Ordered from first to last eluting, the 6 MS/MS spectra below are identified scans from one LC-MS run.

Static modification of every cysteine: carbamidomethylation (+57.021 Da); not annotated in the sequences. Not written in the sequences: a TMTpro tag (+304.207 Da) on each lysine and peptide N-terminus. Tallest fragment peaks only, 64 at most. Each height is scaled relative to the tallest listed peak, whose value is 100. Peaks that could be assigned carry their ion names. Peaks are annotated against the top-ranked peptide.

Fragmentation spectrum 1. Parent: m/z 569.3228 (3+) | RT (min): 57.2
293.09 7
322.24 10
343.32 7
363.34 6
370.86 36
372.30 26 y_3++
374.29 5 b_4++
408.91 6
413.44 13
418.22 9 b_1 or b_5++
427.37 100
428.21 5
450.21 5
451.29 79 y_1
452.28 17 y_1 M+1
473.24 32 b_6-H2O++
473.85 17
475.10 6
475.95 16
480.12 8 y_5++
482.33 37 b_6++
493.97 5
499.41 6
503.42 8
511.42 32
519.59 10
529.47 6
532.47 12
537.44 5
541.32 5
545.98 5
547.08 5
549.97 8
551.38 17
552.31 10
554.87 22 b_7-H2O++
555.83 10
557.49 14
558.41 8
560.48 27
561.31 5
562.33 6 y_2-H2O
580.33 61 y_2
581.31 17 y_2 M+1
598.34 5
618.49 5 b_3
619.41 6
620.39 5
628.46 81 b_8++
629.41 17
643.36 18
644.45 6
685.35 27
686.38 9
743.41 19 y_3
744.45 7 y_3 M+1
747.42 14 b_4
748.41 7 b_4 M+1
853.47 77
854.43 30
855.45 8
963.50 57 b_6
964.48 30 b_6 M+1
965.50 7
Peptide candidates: {"ISLESEYEK": "very high, 99%"}

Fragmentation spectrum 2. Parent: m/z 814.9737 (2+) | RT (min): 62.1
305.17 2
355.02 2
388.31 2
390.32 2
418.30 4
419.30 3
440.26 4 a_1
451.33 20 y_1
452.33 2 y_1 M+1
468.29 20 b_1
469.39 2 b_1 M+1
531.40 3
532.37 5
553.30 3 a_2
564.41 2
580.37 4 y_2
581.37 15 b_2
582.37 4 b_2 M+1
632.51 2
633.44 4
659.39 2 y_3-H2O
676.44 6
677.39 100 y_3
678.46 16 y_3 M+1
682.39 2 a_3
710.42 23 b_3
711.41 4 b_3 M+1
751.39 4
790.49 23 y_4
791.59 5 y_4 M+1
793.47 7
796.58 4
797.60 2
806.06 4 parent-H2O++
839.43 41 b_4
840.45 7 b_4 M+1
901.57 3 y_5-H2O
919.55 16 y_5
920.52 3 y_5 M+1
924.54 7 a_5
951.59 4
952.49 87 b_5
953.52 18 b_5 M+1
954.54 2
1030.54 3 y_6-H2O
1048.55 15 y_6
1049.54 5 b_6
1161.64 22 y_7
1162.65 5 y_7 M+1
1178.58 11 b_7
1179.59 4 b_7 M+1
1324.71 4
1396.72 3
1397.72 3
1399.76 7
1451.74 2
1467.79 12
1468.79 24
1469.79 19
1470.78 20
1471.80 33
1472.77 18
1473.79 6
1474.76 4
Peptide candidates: {"YLEELPEK": "very high, 99%"}

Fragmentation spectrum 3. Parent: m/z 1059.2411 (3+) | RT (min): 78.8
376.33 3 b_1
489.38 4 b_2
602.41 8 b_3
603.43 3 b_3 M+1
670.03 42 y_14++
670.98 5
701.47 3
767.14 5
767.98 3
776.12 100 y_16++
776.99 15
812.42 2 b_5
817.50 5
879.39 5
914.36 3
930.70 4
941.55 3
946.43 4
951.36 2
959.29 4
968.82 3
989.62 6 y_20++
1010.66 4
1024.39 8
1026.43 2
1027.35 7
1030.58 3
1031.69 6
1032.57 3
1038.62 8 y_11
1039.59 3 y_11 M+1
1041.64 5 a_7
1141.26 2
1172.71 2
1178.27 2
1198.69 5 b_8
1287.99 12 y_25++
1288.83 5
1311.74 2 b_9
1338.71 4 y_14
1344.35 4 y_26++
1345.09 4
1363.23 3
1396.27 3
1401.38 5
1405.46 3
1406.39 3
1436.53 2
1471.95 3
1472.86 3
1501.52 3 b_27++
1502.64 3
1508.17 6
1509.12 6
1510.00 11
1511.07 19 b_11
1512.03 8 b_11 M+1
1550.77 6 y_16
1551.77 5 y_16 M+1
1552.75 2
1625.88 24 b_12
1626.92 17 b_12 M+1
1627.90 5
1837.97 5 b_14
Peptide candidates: {"ALLPLEQELQADPDSGRPLQGSLGPGGR": "high, 90%"}

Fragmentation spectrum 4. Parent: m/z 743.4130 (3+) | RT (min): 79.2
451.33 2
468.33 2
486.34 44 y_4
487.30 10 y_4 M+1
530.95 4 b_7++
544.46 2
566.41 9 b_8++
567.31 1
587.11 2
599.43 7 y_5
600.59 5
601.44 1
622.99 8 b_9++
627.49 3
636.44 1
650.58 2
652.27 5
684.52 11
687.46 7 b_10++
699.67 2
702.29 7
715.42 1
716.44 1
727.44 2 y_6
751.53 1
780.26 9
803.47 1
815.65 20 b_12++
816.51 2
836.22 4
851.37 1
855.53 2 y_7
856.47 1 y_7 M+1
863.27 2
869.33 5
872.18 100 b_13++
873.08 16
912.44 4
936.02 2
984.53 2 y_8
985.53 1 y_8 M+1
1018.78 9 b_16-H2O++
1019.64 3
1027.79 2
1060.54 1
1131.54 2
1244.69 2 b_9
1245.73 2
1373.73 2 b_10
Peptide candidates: {"VAEQAQEALEQQLPTLR": "very high, 99%"}

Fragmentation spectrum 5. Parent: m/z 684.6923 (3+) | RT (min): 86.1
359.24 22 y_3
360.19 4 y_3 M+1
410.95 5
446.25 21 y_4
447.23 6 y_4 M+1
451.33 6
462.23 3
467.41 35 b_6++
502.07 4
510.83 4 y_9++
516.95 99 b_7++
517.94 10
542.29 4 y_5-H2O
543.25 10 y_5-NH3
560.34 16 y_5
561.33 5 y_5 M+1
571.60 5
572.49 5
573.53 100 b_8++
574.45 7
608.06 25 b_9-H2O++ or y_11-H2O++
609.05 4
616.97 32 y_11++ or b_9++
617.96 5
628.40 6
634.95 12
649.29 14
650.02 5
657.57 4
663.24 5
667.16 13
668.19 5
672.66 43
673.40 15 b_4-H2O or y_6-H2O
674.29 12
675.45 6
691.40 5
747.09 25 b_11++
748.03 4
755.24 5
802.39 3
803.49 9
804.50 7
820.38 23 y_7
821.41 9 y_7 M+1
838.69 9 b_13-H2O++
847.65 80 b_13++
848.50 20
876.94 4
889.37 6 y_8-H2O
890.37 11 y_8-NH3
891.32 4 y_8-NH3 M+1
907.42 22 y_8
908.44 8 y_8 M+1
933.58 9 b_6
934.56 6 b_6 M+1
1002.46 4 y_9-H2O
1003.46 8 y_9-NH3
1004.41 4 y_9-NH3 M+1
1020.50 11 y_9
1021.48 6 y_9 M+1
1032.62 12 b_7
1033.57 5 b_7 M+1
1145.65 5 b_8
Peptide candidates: {"SGLEELVLSEMNSPSR": "very high, 99%"}

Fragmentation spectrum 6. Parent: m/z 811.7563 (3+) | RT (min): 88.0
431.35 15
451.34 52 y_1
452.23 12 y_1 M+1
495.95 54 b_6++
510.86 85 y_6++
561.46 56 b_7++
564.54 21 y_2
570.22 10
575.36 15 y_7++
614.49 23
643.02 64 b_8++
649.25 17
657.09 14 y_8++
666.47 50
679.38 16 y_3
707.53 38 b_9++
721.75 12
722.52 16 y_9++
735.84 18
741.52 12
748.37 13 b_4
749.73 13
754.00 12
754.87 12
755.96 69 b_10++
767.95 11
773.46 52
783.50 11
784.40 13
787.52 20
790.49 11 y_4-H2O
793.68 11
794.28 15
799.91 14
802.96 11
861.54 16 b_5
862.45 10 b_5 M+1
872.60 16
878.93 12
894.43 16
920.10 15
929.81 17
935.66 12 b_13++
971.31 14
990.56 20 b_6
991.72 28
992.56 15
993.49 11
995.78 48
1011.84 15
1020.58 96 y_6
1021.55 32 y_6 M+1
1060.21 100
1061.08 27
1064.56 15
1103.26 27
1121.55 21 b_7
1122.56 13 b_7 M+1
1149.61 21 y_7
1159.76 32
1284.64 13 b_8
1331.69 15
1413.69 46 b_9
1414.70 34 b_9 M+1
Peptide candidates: {"AMQIIEMYEPDEDLK": "very high, 99%"}

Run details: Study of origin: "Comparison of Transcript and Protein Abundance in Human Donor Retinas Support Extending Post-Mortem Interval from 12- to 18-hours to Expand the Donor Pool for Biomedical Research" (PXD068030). Sample: Homo sapiens. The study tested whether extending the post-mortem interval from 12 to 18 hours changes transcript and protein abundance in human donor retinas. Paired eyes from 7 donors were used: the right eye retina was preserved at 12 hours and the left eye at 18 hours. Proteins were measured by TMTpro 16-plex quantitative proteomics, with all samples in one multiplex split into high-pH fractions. Proteolysis: trypsin. How were the spectra acquired? On Orbitrap Eclipse, using CID. Fragment masses are of low resolution, good to about 0.5 m/z.